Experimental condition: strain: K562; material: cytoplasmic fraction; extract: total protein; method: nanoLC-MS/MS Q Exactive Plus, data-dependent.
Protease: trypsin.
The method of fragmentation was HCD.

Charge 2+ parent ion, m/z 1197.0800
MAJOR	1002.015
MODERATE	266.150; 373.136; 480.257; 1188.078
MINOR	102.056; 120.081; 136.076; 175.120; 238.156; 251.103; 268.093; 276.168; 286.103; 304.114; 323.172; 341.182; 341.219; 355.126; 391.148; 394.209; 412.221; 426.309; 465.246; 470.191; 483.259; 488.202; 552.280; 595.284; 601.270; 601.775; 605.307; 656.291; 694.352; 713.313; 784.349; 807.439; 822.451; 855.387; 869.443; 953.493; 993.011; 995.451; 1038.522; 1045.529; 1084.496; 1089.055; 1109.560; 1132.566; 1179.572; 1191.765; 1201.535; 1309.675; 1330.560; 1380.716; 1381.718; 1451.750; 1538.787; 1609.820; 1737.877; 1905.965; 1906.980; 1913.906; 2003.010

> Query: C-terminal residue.
Arginine, symbol R.

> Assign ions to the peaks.
175.120 y1 | 276.168 y2 | 480.257 y4 | 595.284 y5 | 694.352 y6 | 822.451 y7 | 1038.522 y9 | 1109.560 y10 | 1309.675 y12 | 1380.716 y13 | 1451.750 y14 | 1538.787 y15 | 1609.820 y16 | 1737.877 y18 | 869.443 y18²⁺ | 1905.965 y20 | 953.493 y20²⁺ | 2003.010 y21 | 1002.015 y21²⁺ | 1045.529 y22²⁺ | 1089.055 y23²⁺ | 1132.566 y24²⁺ | 304.114 b3 | 391.148 b4 | 488.202 b5 | 656.291 b7 | 713.313 b8 | 784.349 b9 | 855.387 b10 | 1084.496 b13 | 1913.906 b21 | 993.011 y21-H2O²⁺ | 286.103 b3-H2O | 373.136 b4-H2O | 470.191 b5-H2O | 995.451 b12-H2O | 1179.572 b14-H2O | 102.056 a1 | 1188.078 parent-H2O²⁺ | 266.150 int. PPA | 323.172 int. PPAG | 394.209 int. PPAGA | 465.246 int. PPAGAA | 120.081 immonium F | 1381.718 y13+i | 1906.980 y20+i

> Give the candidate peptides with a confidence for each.
(ac)-SSSSPPAGAASAAISASEKVDGFTR
Chance of being right: 0.99
Other candidates: n/a